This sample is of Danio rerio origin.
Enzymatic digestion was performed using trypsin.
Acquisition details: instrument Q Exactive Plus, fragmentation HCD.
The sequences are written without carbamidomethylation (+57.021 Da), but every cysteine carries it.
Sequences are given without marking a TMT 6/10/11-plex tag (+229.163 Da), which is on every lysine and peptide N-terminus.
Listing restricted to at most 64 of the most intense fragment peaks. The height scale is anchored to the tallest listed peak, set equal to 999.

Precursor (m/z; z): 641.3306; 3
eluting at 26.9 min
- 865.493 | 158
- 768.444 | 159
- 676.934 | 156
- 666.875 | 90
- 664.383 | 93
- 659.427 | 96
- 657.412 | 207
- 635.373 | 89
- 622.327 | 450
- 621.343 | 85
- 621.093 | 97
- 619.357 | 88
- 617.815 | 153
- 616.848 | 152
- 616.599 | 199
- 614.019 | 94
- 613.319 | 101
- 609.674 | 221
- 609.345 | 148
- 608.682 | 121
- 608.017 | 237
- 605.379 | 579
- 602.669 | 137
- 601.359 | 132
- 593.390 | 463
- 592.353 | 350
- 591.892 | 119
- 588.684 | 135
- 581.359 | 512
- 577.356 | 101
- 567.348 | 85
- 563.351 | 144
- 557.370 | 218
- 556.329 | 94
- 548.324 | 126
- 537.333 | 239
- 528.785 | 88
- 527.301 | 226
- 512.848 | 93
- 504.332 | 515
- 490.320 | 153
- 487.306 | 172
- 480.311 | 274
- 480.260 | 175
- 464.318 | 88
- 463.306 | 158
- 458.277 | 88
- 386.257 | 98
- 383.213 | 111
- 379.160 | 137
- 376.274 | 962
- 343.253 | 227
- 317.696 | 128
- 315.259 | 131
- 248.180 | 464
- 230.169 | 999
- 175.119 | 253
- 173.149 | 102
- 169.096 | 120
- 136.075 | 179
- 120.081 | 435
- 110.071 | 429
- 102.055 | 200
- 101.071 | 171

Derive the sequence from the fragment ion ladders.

The 3+ precursor at m/z 641.3306 corresponds to a neutral mass of 1920.970 Da.

y-ion series, C-terminus onward, starting at 19.018 (water plus a proton):
y1 376.274: +357.256 = K(+229.16)
y2 504.332: +128.058 = Q
y3 605.379: +101.047 = T
y4 768.444: +163.065 = Y
y5 865.493: +97.049 = P
What remains between the final y ion and the whole peptide (MH+)? 1056.48 = a gap, left open

b ions: N-terminus first, starting mass one proton (1.007):
b1 343.253: +342.246 = L/I with the terminal +229.16
b2 480.311: +137.058 = H
b3 581.359: +101.048 = T

Across the two ladders, b 581.359 to the complement of y 865.493: 476.13 = a gap, left open

These steps get as far as LHT<476.13>PYTQK, leaving the gaps open. Leu and Ile weigh the same, so both are written L.

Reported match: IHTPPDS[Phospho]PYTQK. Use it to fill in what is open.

476.13 = PPDS[Phospho] (calculated 476.131)
Calculated mass 1920.975 Da; observed 1920.970 Da.

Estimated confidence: high
Interpreted peaks: tag ion = 230.169, y1 = 376.274, y3 = 605.379, y2 = 504.332, b3 = 581.359, y9-H3PO4^2 = 622.327, imm H = 110.071, b2 = 480.311, b1 = 343.253, imm Y = 136.075, b7-H3PO4^2 = 480.260, y2-NH3 = 487.306, imm Q = 101.071, y4 = 768.444, y5 = 865.493, b3-H2O = 563.351, a1 = 315.259, b8-H3PO4^2 = 528.785